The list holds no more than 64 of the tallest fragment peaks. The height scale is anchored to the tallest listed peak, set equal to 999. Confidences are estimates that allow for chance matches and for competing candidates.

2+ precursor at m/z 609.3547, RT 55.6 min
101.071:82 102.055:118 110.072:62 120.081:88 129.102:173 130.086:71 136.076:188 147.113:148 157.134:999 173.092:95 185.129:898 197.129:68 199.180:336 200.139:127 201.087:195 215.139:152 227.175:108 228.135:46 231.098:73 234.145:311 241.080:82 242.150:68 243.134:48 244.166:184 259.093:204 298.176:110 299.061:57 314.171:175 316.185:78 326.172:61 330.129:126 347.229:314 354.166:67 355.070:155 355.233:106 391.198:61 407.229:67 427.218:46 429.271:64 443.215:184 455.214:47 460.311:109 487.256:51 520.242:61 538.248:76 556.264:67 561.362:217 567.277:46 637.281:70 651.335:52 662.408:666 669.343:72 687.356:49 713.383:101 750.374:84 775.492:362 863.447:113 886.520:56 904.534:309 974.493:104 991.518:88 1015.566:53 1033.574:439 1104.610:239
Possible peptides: {"LAEEITTILSK": "99%"}
Calculated monoisotopic mass: 1216.6915 Da
Matched intensity: 75%
Bonds covered: 10 of 10
Protein: Vitamin D-binding protein (GC, A0ABI7XRM3)
Position in protein: 254-264
Species: Felis catus
Measured neutral mass: 1216.695 Da
Termini: one end was not made by the enzyme
Order not fixed by the main ion series: none
Peak identities:
101.071 82 ?
102.055 118 imm E
110.072 62 ?
120.081 88 ?
129.102 173 y1-H2O+
130.086 71 y1-NH3+
136.076 188 ?
147.113 148 y1+
157.134 999 a2+
173.092 95 int. AE-CO
185.129 898 b2+
197.129 68 int. IT-H2O
199.180 336 int. IL-CO
200.139 127 ?
201.087 195 int. AE
215.139 152 int. IT
227.175 108 int. IL
228.135 46 ?
231.098 73 int. EE-CO
234.145 311 y2+
241.080 82 int. EE-H2O
242.150 68 ?
243.134 48 int. EI
244.166 184 ?
259.093 204 int. EE
298.176 110 int. ITT-H2O
299.061 57 ?
314.171 175 b3+
316.185 78 int. ITT
326.172 61 ?
330.129 126 int. AEE
347.229 314 y3+
354.166 67 ?
355.070 155 ?
355.233 106 ?
391.198 61 ?
407.229 67 ?
427.218 46 ?
429.271 64 int. ITTI
443.215 184 b4+
455.214 47 ?
460.311 109 y4+
487.256 51 ?
520.242 61 ?
538.248 76 ?
556.264 67 ?
561.362 217 y5+
567.277 46 ?
637.281 70 ?
651.335 52 ?
662.408 666 y6+
669.343 72 ?
687.356 49 ?
713.383 101 ?
750.374 84 ?
775.492 362 y7+
863.447 113 ?
886.520 56 y8-H2O+
904.534 309 y8+
974.493 104 ?
991.518 88 ?
1015.566 53 y9-H2O+
1033.574 439 y9+
1104.610 239 y10+

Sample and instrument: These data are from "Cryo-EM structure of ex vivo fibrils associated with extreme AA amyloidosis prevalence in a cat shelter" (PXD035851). Species sampled: Felis catus. Recorded for this sample: strain: domestic short hair; material: kidney; health: AA amyloidosis with renal failure; setting: animal shelter. Proteolytic enzyme: trypsin. How were the spectra acquired? On Q Exactive, using HCD.